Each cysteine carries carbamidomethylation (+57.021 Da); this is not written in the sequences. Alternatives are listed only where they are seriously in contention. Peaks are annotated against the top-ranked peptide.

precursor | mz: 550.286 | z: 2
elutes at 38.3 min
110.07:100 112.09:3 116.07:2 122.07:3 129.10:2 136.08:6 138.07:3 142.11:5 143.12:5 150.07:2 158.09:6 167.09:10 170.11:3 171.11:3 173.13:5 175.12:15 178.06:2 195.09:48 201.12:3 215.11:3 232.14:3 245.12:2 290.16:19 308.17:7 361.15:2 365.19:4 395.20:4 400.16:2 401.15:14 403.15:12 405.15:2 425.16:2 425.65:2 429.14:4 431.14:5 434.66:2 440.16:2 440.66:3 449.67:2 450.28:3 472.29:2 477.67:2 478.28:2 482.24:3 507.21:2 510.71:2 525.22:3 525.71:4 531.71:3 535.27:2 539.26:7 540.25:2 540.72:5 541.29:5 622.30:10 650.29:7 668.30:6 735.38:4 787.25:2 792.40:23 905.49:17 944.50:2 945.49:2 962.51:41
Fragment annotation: 110.07: immonium H, 112.09: immonium R-17, 143.12: int GL-28, 158.09: y1-17, 167.09: a2, 171.11: int GL, 173.13: int IS-28, 175.12: y1, 195.09: b2, 201.12: int IS, 245.12: y2-17, 290.16: b3-18, 308.17: b3, 361.15: int ISC, 365.19: b4, 450.28: a5, 478.28: b5, 535.27: y4, 541.29: parent-18^2, 622.30: y5, 735.38: y6, 792.40: y7, 905.49: y8, 944.50: y9-18, 945.49: y9-17, 962.51: y9
Proposed sequence: HGLGISCLSR, probability 99%
Elemental formula: C45H78N16O14S | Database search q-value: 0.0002 | Residues whose order the peaks leave open: C7-S9

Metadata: Proteolysis: trypsin. Fragment spectra were generated by HCD and measured on Q Exactive HF.